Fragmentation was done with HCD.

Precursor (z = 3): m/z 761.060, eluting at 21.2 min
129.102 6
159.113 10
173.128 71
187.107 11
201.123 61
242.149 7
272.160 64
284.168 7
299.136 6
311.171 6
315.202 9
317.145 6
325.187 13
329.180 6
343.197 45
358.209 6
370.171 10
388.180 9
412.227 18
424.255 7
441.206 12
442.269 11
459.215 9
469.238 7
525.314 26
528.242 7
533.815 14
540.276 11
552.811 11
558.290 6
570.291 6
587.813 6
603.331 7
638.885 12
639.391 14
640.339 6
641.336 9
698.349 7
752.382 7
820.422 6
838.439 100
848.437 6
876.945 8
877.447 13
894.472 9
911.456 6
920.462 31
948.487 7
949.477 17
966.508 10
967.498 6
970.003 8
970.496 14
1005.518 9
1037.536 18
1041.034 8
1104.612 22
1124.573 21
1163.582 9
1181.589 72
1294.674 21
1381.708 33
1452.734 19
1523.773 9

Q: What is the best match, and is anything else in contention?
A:
* SLAAVSGTAAASLGSAQPTDLGAHK [90%]

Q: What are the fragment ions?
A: 129.102: y1-H2O; 159.113: internal VS-CO; 173.128: a2; 187.107: internal VS; 201.123: b2; 242.149: internal AAV; 272.160: b3; 284.168: y2; 315.202: a4; 317.145: internal SGTA; 325.187: b4-H2O; 329.180: internal AAVS; 343.197: b4; 412.227: y4; 424.255: b5-H2O; 442.269: b5; 525.314: y5; 640.339: y6; 820.422: y8-H2O; 838.439: y8; 848.437: y18++; 876.945: y19++; 877.447: y19++ M+1; 911.456: y20-H2O++; 920.462: y20++; 948.487: y9-H2O; 949.477: y9-NH3; 966.508: y9; 970.003: y21++; 970.496: y21++ M+1; 1005.518: y22++; 1037.536: y10; 1041.034: y23++; 1124.573: y11; 1163.582: y12-H2O; 1181.589: y12; 1294.674: y13; 1381.708: y14; 1452.734: y15; 1523.773: y16

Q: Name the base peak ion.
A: m/z 838.439 = y8; the last 8 residues (PTDLGAHK), charge 1+.

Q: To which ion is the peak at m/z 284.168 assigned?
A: At m/z 284.168: y2, corresponding to the last 2 residues (HK), charge 1+.